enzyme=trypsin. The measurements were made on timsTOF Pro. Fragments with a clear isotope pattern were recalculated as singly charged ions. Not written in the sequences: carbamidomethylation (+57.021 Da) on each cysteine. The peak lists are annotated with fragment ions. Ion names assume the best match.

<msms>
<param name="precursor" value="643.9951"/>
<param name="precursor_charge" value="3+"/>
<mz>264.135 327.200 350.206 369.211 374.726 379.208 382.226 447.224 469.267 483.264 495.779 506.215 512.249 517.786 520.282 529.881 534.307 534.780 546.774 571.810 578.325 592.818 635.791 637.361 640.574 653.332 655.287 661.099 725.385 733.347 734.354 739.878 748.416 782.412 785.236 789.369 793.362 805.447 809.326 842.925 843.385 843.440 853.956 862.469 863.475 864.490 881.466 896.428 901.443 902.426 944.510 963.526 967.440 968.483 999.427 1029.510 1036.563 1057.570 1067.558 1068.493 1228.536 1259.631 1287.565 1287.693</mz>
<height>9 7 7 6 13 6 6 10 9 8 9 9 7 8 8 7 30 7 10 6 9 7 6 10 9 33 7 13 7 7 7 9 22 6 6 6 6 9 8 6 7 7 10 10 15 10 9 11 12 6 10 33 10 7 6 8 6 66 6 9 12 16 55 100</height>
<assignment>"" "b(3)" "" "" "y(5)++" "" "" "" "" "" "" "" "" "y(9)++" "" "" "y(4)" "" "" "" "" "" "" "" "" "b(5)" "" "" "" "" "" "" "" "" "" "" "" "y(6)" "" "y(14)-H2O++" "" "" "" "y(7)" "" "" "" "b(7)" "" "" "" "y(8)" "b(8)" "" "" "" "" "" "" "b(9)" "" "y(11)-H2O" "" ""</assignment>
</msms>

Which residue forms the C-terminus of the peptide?
Residue: arginine (R).

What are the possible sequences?
INVYYNEATGGK[+86.0368]YVPR (confidence 0.90)

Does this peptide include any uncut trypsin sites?
None present.

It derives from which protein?
Tubulin beta-4B chain (Tubb4b, P68372), residues 47 to 62.

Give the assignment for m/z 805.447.
m/z 805.447: y(6), the last 6 residues (GKYVPR), charge 1+.

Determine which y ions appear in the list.
y4, y5, y6, y7, y8 and y9.